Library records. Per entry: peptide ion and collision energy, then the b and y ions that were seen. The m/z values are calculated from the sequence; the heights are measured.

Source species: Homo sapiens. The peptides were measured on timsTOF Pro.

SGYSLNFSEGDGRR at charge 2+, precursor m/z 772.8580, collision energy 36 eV
388.242 | 0.22 "y3"
395.156 | 0.88 "b4"
508.240 | 0.49 "b5"
560.290 | 0.61 "y5"
622.283 | 0.58 "b6"
769.352 | 1.00 "b7"

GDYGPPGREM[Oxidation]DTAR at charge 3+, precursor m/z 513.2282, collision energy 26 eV
336.119 | 0.47 "b3"
347.204 | 0.42 "y3"
393.140 | 0.42 "b4"
476.219 | 0.49 "y8(2+)"
524.746 | 0.44 "y9(2+)"
573.272 | 0.67 "y10(2+)"
601.783 | 1.00 "y11(2+)"
609.266 | 0.20 "y5"
683.314 | 0.25 "y12(2+)"
929.411 | 0.17 "b9"

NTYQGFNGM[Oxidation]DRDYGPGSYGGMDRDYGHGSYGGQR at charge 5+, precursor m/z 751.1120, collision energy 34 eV
417.220 | 0.37 "y4"
580.284 | 0.88 "y5"
667.316 | 0.32 "y6"
676.808 | 0.77 "y12(2+)"
708.286 | 1.00 "b12(2+)"
724.337 | 0.26 "y7"
828.353 | 0.74 "y15(2+)"
895.365 | 0.41 "b16(2+)"
918.418 | 0.22 "y9"
1010.422 | 0.33 "y19(2+)"

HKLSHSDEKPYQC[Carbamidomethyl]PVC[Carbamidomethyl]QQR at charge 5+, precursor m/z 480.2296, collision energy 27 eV
303.178 | 0.69 "y2"
379.245 | 0.22 "b3"
403.201 | 0.45 "b7(2+)"
431.236 | 0.45 "y3"
466.277 | 1.00 "b4"
531.770 | 0.39 "b9(2+)"
538.242 | 0.75 "y8(2+)"
591.267 | 0.46 "y4"
603.336 | 0.37 "b5"
661.828 | 0.37 "b11(2+)"
690.335 | 0.31 "y5"
787.388 | 0.29 "y6"
796.869 | 0.47 "y12(2+)"
805.395 | 0.35 "b7"
805.873 | 0.57 "b13(2+)"
934.438 | 0.32 "b8"
1062.533 | 0.15 "b9"

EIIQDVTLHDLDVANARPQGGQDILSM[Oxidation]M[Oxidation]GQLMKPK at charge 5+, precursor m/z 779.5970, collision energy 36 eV
243.134 | 0.47 "b2"
244.166 | 0.68 "y2"
356.218 | 0.31 "b3"
372.261 | 0.67 "y3"
484.277 | 0.67 "b4"
503.301 | 0.48 "y4"
548.272 | 1.00 "y9(2+)"
591.788 | 0.26 "y10(2+)"
599.304 | 0.57 "b5"
616.385 | 0.80 "y5"
639.340 | 0.53 "b11(2+)"
648.330 | 0.69 "y11(2+)"
698.372 | 0.40 "b6"
744.444 | 0.57 "y6"
801.465 | 0.29 "y7"
854.925 | 0.76 "y15(2+)"
874.447 | 0.64 "b16(2+)"
948.501 | 0.75 "y8"
1001.024 | 0.52 "b18(2+)"
1049.563 | 0.31 "b9"
1095.536 | 0.34 "y9"
1166.582 | 0.53 "y21(2+)"
1182.568 | 0.37 "y10"

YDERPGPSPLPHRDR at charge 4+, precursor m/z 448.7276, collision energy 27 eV
340.683 | 0.61 "y5(2+)"
445.751 | 0.64 "y7(2+)"
446.247 | 0.71 "y3"
489.267 | 0.60 "y8(2+)"
566.305 | 0.64 "y10(2+)"
614.831 | 1.00 "y11(2+)"
680.359 | 0.85 "y5"
718.315 | 0.14 "b6"
902.400 | 0.21 "b8"

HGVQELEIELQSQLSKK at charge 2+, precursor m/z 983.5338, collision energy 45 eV
275.208 | 0.81 "y2"
294.156 | 0.76 "b3"
362.240 | 1.00 "y3"
422.215 | 0.29 "b4"
551.257 | 0.46 "b5"
603.382 | 0.81 "y5"
664.341 | 0.84 "b6"
690.414 | 0.65 "y6"
793.384 | 0.49 "b7"
906.468 | 0.73 "b8"
1035.510 | 0.35 "b9"
1060.600 | 0.43 "y9"
1173.684 | 0.40 "y10"

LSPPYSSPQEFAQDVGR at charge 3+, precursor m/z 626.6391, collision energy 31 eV
232.140 | 0.52 "y2"
331.209 | 0.28 "y3"
395.229 | 0.29 "b4"
446.236 | 0.66 "y4"
461.225 | 0.59 "y8(2+)"
558.292 | 0.48 "b5"
573.781 | 0.55 "y10(2+)"
574.294 | 0.57 "y5"
645.324 | 1.00 "b6"
645.331 | 0.90 "y6"
732.356 | 0.37 "b7"
790.871 | 0.49 "y14(2+)"
792.400 | 0.97 "y7"
829.409 | 0.30 "b8"
839.397 | 0.52 "y15(2+)"
882.913 | 0.62 "y16(2+)"
921.442 | 0.32 "y8"
1049.501 | 0.63 "y9"
1086.510 | 0.15 "b10"
1146.554 | 0.62 "y10"
1320.618 | 0.21 "y12"

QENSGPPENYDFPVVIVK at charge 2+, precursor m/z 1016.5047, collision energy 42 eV
246.181 | 0.29 "y2"
359.265 | 0.60 "y3"
458.334 | 1.00 "y4"
459.183 | 0.32 "b4"
516.205 | 0.39 "b5"
613.258 | 0.91 "b6"
654.455 | 0.29 "y6"
801.523 | 0.68 "y7"
953.396 | 0.36 "b9"
1079.614 | 0.35 "y9"
1419.752 | 0.22 "y12"